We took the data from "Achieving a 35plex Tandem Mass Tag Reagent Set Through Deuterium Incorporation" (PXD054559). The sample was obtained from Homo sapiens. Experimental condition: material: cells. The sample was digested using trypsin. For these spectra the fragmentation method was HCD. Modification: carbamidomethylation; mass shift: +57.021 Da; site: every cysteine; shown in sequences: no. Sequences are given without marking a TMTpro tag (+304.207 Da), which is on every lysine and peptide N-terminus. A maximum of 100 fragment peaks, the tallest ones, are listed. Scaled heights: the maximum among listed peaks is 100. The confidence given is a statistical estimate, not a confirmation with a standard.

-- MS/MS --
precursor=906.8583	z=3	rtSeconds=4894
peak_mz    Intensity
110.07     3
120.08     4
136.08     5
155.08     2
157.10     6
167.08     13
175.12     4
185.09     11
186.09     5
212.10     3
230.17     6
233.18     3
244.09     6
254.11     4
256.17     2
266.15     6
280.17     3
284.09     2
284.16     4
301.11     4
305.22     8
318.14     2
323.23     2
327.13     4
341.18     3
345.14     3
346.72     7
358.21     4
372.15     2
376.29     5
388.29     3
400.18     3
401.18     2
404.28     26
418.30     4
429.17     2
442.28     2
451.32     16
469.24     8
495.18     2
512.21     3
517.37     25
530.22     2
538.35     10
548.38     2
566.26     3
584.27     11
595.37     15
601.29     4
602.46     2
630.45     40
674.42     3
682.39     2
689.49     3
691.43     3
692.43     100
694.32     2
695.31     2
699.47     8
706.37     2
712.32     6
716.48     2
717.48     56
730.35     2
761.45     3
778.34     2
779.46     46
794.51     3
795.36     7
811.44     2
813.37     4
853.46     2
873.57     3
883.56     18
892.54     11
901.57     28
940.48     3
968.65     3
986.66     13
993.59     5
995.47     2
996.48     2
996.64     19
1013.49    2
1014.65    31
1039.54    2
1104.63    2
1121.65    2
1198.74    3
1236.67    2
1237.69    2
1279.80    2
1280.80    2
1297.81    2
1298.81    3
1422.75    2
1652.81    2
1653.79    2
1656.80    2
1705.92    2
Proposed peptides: {"VLLSPSIPSVGQDQTLSPGSK": "very high, 99%"}
Elemental formula: C108[13C]14H206N26[15N]4O38 | Calculated mass: 2717.5460 Da | Mass error: +2.6 ppm | Explained intensity: 82% | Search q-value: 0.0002 | Taxon: Homo sapiens | Neutral mass: 2717.553 Da
Matched peaks: 155.08 (int. PG) | 157.10 (int. VG) | 167.08 (int. SP-H2O) | 185.09 (int. SP) | 186.09 (int. GQ) | 244.09 (int. QD) | 266.15 (int. PSV-H2O) | 284.16 (int. PSV) | 301.11 (int. GQD) | 305.22 (whole tag) | 327.13 (int. DQT-H2O) | 341.18 (int. PSVG) | 345.14 (int. DQT) | 346.72 (y4++) | 372.15 (int. QDQ) | 376.29 (a1) | 400.18 (int. VGQD) | 404.28 (b1) | 429.17 (int. GQDQ) | 451.32 (y1) | 469.24 (int. PSVGQ) | 517.37 (b2) | 538.35 (y2) | 584.27 (int. PSVGQD) | 595.37 (y3) | 602.46 (a3) | 630.45 (b3) | 674.42 (y4-H2O) | 689.49 (a4) | 692.43 (y4) | 699.47 (b4-H2O) | 717.48 (b4) | 761.45 (y5-H2O) | 779.46 (y5) | 873.57 (a6) | 883.56 (b6-H2O) | 892.54 (y6) | 901.57 (b6) | 986.66 (a7) | 993.59 (y7) | 996.64 (b7-H2O) | 1014.65 (b7) | 1104.63 (y8-NH3) | 1121.65 (y8) | 1198.74 (b9) | 1236.67 (y9) | 1279.80 (b10-H2O) | 1280.80 (b10-H2O M+1) | 1297.81 (b10) | 1298.81 (b10 M+1)